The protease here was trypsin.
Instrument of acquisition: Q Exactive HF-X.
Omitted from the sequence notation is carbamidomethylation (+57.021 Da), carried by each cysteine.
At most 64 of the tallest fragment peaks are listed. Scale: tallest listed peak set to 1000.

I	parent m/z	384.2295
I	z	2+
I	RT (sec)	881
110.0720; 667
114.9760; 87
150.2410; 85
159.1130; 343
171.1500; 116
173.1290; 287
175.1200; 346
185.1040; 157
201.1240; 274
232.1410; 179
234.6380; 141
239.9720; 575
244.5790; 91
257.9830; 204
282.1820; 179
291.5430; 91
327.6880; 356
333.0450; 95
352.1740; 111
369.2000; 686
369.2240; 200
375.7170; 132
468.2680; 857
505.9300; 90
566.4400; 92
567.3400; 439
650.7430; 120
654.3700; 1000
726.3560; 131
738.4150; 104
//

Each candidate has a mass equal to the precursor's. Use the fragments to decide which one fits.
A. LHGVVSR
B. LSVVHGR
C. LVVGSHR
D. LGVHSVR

B, peptide LSVVHGR. Matched b and y ions per candidate: 3 for A, 9 for B, 3 for C and 3 for D.

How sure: 99%
Fragment assignments:
| m/z | ion |
|---|---|
| 110.07 | imm. H |
| 173.13 | a2 |
| 175.12 | y1 |
| 201.12 | b2 |
| 232.14 | y2 |
| 234.64 | y4++ |
| 282.18 | b3-H2O |
| 327.69 | y6++ |
| 352.17 | y3-NH3 |
| 369.20 | y3 |
| 375.72 | p-NH3++ |
| 468.27 | y4 |
| 567.34 | y5 |
| 654.37 | y6 |